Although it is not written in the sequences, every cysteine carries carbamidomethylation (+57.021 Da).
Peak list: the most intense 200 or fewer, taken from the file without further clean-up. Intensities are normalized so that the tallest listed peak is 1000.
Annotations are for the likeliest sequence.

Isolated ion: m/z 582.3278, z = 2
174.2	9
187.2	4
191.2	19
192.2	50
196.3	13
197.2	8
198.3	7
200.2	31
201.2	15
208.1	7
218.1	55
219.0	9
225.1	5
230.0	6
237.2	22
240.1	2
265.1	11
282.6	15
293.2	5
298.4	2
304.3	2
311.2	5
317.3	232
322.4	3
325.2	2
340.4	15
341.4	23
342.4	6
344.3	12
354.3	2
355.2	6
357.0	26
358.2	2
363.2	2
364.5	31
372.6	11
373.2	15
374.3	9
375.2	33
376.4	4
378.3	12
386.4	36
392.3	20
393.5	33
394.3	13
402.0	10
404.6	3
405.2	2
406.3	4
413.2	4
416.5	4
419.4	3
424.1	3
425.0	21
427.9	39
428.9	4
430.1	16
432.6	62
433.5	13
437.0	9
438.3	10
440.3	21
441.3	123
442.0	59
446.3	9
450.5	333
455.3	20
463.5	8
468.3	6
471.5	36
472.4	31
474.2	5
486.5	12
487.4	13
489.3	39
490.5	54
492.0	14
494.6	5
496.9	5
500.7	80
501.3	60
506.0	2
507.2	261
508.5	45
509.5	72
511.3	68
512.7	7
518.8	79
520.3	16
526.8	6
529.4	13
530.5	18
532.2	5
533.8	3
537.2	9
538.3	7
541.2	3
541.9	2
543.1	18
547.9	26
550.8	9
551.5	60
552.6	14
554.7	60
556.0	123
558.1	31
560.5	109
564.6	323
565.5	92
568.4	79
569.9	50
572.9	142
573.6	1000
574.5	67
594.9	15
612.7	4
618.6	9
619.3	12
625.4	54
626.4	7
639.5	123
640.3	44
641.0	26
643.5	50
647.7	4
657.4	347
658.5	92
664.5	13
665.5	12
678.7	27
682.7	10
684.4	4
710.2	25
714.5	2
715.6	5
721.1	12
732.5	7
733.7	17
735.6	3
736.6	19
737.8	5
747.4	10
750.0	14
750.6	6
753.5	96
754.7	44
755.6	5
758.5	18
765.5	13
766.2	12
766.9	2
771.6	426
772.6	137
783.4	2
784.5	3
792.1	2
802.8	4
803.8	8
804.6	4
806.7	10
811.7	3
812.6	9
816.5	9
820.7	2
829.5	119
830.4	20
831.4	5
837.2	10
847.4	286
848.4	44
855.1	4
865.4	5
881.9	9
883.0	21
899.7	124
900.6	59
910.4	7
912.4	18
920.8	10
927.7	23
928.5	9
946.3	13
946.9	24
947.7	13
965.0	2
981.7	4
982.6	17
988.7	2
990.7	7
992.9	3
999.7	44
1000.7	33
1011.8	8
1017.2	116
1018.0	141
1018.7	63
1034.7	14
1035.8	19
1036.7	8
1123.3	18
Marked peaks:
| m/z | ion |
|---|---|
| 200.2 | y2-H2O |
| 218.1 | y2 |
| 237.2 | a2 |
| 317.3 | y3 |
| 375.2 | b3-H2O |
| 376.4 | b3-H2O M+1 |
| 441.3 | y8-H2O²⁺ |
| 450.5 | y8²⁺ |
| 489.3 | b4-H2O |
| 507.2 | b4 |
| 560.5 | y5 |
| 573.6 | p-H2O²⁺ |
| 639.5 | y6-H2O |
| 657.4 | y6 |
| 658.5 | y6 M+1 |
| 753.5 | y7-H2O |
| 754.7 | y7-H2O M+1 |
| 771.6 | y7 |
| 772.6 | y7 M+1 |
| 829.5 | b7-H2O |
| 830.4 | b7-H2O M+1 |
| 847.4 | b7 |
| 848.4 | b7 M+1 |
| 899.7 | y8 |
| 900.6 | y8 M+1 |
| 999.7 | b9-H2O |
Peptide matches:
#1 YTKNPKDVAK, 0.99
Monoisotopic mass: 1162.6346 Da
Precursor mass error: +5.5 ppm
Explained intensity: 53%
Bond coverage: 6 of 9
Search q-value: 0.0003
Neutral mass: 1162.641 Da
Residues the ladder does not order: Y1-T2, K6-D7, A9-K10

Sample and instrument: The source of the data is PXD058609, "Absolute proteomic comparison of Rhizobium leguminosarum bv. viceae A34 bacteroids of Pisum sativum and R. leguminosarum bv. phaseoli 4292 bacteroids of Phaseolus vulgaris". Cleavage enzyme: trypsin. The mass spectrometer used was LTQ Orbitrap, with CID as the fragmentation method. The fragment scans are low resolution (about ±0.5 m/z).